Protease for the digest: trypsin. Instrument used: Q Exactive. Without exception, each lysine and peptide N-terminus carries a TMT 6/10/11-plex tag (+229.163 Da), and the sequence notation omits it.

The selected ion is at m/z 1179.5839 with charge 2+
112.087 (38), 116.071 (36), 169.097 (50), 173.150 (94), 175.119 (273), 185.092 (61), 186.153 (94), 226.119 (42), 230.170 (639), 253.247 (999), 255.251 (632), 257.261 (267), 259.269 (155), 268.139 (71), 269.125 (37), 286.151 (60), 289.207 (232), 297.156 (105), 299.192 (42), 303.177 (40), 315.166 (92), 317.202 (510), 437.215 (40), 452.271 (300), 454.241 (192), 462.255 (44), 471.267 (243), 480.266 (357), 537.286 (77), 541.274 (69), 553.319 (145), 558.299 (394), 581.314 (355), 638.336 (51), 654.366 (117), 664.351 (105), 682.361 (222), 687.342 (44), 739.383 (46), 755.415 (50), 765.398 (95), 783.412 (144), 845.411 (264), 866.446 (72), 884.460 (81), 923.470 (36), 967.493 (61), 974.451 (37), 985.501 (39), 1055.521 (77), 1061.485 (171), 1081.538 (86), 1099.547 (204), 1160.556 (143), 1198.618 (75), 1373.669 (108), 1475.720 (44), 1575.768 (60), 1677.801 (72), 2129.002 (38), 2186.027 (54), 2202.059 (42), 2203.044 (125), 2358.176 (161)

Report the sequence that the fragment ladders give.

Precursor m/z 1179.5839 at 2+ works out to 2357.153 Da neutral mass.

From the C-terminus, the y series, with water plus one proton (19.018) as its origin:
y1 175.119: +156.101 = R
y2 303.177: +128.058 = Q
y4 471.267: +168.090 = a gap that fits A + P (order open)
y5 558.299: +87.032 = S
y6 687.342: +129.043 = E
y8 845.411: +158.069 = a gap that fits A + S, or G + T (order open)
y9 974.451: +129.040 = E
y10 1061.485: +87.034 = S
y11 1160.556: +99.071 = V
y13 1373.669: +213.113 = a gap that fits G + R, or N + V (order open)
y15 1575.768: +202.099 = a gap consistent with T + T
Delta (MH+ - last y): 782.39 = an unread stretch

Stepping through the b ions from the N-terminus, beginning from a proton (1.007):
b1 317.202: +316.195 = S with the terminal +229.16
b2 480.266: +163.064 = Y
b3 581.314: +101.048 = T
b4 682.361: +101.047 = T
b5 783.412: +101.051 = T
b6 884.460: +101.048 = T
b7 985.501: +101.041 = T
b8 1099.547: +114.046 = N
b9 1198.618: +99.071 = V

Partial sequence: SYTTTTTNVVSE(158.069 Da)ES(168.090 Da)QR.

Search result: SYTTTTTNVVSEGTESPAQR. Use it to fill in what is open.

GT weighs 158.069, for the gap of 158.069.
PA weighs 168.090, for the gap of 168.090.
The peptide's calculated mass is 2357.155 Da.

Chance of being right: 99%
Annotated peaks: 112.087 imm(R-NH3) | 169.097 PA internal | 175.119 y1 | 185.092 SP internal | 230.170 whole tag | 286.151 y2-NH3 | 289.207 a1 | 297.156 PAQ internal | 303.177 y2 | 315.166 TNV internal | 317.202 b1 | 452.271 a2 | 454.241 y4-NH3 | 462.255 b2-H2O | 471.267 y4 | 480.266 b2 | 541.274 y5-NH3 | 553.319 a3 | 558.299 y5 | 581.314 b3 | 654.366 a4 | 664.351 b4-H2O | 682.361 b4 | 687.342 y6 | 755.415 a5 | 765.398 b5-H2O | 783.412 b5 | 845.411 y8 | 866.446 b6-H2O | 884.460 b6 | 967.493 b7-H2O | 974.451 y9 | 985.501 b7 | 1061.485 y10 | 1081.538 b8-H2O | 1099.547 b8 | 1160.556 y11 | 1198.618 b9 | 1373.669 y13 | 1575.768 y15 | 2358.176 p